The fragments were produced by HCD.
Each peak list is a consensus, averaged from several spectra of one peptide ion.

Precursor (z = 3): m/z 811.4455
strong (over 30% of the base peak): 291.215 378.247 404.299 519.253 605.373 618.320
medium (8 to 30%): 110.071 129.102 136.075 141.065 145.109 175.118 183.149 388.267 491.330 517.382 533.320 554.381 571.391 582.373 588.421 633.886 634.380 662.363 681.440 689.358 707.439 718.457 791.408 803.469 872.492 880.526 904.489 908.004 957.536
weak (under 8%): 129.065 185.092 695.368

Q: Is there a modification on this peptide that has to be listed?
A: Yes, as follows: an iTRAQ 4-plex tag on the N-terminus, carbamidomethylation on C7, an iTRAQ 4-plex tag on K12 and an iTRAQ 4-plex tag on K18.

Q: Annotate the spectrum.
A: 291.22 = y1 +K[iTRAQ4plex] | 404.30 = y2 +L | 517.38 = y3 +L | 588.42 = y4 +A | 880.53 = y6 +YE | 633.89 = y8^2 +NK[iTRAQ4plex] | 872.49 = y12^2 | 908.00 = y13^2 +A | 957.54 = y14^2 +V | 519.25 = b4 | 618.32 = b5 +V | 689.36 = b6 +A | 571.39 = y4-NH3 | 136.08 = imm Y | 145.11 = cleaved tag | 634.38 = y8^2 iso1

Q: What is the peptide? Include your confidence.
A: [iTRAQ4plex]-STGEVAC[Carbamidomethyl]FGLNK[iTRAQ4plex]YEALLK[iTRAQ4plex]
Match probability: 99%

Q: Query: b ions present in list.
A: b4, b5 and b6.